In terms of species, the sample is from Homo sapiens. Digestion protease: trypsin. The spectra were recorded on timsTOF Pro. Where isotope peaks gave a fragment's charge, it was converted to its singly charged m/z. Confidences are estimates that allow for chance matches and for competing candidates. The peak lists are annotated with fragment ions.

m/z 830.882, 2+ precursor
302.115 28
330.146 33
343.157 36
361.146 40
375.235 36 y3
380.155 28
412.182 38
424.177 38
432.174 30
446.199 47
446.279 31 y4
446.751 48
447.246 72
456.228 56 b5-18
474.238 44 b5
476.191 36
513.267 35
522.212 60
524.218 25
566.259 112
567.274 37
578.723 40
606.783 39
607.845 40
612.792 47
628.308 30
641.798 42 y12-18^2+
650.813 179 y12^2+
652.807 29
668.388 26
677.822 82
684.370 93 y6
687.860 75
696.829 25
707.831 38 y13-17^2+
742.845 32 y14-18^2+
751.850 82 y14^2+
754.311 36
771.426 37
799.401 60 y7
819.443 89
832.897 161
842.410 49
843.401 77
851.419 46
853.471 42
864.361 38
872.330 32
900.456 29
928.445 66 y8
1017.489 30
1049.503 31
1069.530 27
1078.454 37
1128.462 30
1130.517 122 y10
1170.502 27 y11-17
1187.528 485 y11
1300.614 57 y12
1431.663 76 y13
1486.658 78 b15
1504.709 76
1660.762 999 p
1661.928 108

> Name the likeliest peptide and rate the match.
SAAMLGN[+0.9840]SEDHTALSR
Confidence in the match: very likely